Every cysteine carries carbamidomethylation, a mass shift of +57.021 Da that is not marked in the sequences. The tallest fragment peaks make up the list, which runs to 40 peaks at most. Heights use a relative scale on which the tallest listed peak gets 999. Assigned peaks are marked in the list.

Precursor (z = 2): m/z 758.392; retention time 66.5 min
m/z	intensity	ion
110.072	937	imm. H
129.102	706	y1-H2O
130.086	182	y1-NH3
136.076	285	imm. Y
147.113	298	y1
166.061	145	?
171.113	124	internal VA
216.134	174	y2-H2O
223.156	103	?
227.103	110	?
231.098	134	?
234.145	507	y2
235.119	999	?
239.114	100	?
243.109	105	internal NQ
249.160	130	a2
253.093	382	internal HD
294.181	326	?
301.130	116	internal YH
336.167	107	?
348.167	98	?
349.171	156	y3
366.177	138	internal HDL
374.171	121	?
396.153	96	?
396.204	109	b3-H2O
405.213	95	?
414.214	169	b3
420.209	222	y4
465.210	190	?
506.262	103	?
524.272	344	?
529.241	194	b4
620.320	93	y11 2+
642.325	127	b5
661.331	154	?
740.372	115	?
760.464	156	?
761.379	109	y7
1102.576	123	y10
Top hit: LYHDLLNQVADSK (prob. 99%)
Monoisotopic mass: 1514.7729 Da
Explained intensity: 61%
Observed mass: 1514.769 Da
Residues the ladder does not order: L1-Y2, N7-V9

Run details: The material is from Staphylococcus aureus. The protein sample was treated with trypsin for digestion. What were the spectra measured on? Q Exactive HF.